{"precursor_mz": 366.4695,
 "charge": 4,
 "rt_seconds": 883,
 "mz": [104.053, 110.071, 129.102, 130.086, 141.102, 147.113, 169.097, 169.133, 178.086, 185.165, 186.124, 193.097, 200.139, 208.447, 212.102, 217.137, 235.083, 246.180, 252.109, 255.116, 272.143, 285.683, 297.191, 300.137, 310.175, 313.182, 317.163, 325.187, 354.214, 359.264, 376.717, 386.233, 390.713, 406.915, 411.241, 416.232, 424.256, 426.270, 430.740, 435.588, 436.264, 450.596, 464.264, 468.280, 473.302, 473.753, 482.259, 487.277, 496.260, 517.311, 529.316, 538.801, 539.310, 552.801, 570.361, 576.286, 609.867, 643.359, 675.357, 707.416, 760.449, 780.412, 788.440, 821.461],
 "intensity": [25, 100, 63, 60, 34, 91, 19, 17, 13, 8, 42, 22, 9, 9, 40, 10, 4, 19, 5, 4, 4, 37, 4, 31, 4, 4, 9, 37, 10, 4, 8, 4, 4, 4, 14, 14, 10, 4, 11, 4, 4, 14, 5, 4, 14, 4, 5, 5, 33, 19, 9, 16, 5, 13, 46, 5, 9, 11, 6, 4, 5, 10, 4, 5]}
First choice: IMK(cam)VLNHPNIVK
Conf.: 0.65
Alternatives: (cam)-IMKVLNHPNIVK - 0.25
The doubt is over which residue is modified.
From protein: Serine/threonine-protein kinase MARK2 (MARK2, Q7KZI7)
Position in protein: 103-114
Species: Homo sapiens
Neutral mass: 1461.849 Da
Annotation (best match):
- y1, 147.11
- y2, 246.18
- y3, 359.26
- y4, 473.30
- y5, 570.36
- y5++, 285.68
- y6, 707.42
- y6++, 354.21
- y7, 821.46
- y9++, 517.31
- y10++, 609.87
- y10+++, 406.92
- y11+++, 450.60
- b4, 529.32
- b9++, 552.80
- y1-H2O, 129.10
- y1-NH3, 130.09
- a2, 217.14
- PN internal, 212.10
- NH internal, 252.11
- MK(cam) internal, 317.16
- PNI internal, 325.19
- MK(cam)V internal, 416.23
- PNIV internal, 424.26
- VLNH internal, 464.26
- immonium M, 104.05
- immonium H, 110.07

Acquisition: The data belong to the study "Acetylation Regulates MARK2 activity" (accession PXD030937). Species of origin: Homo sapiens. Sample conditions: strain: 293A; material: immunopurified MARK2 gel band from transfected cells; genotype: MARK2-K82R (kinase inactive) overexpression. Digestion of the proteins employed trypsin. Instrument = Q Exactive HF; fragmentation = HCD.